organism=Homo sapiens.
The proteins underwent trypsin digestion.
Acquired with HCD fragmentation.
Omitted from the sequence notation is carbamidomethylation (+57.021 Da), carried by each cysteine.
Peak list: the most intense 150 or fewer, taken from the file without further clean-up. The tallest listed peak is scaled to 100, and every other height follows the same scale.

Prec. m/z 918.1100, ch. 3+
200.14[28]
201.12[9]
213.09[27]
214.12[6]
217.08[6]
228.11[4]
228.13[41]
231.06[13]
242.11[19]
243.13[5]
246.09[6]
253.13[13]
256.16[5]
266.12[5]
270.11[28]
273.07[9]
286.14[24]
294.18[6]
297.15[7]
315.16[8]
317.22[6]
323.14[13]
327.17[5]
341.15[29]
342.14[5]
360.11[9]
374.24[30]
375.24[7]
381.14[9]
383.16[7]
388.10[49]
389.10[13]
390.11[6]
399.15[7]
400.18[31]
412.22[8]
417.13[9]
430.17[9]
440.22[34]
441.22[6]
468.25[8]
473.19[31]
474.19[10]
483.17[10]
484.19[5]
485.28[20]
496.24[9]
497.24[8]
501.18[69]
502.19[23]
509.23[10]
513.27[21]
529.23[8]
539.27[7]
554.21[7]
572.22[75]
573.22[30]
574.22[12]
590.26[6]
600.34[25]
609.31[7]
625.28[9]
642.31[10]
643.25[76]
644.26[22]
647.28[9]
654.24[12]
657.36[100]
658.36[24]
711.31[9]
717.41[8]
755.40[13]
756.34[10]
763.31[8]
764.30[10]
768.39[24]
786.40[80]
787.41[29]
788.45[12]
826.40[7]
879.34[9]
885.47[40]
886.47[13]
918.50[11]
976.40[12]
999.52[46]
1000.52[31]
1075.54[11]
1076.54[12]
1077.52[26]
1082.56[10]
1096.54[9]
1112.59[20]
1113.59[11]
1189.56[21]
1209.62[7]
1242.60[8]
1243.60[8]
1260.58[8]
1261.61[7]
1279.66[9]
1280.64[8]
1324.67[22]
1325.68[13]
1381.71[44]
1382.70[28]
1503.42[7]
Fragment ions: 317.22 y3 +GLK; 374.24 y4 +G; 600.34 y6 +PE; 657.36 y7 +G; 786.40 y8 +E; 885.47 y9 +V; 999.52 y10 +N; 1112.59 y11 +L; 1324.67 y13 +PD; 1381.71 y14 +G; 286.14 b3 +GDI; 400.18 b4 +N; 513.27 b5 +I; 642.31 b6 +E; 485.28 y5-H2O; 768.39 y8-H2O; 1209.62 y12-H2O; 383.16 b4-NH3; 496.24 b5-NH3; 625.28 b6-NH3; 228.13 GGL internal; 242.11 GPS internal; 270.11 GPD internal; 341.15 GPEG internal; 399.15 EGPD internal; 430.17 PSMN internal; 440.22 PDLN internal; 375.24 y4 M+1; 658.36 y7 M+1; 787.41 y8 M+1; 886.47 y9 M+1; 1000.52 y10 M+1; 1113.59 y11 M+1; 1325.68 y13 M+1
Candidates, best first:
1) GDINIEGPSMNIEGPDLNVEGPEGGLK picked at isotope +1: probable
Modified residues: none; Explained intensity: 46%; Cleavages seen: 14 of 26; Source protein: Neuroblast differentiation-associated protein AHNAK (AHNAK, Q09666); Location: 3501-3527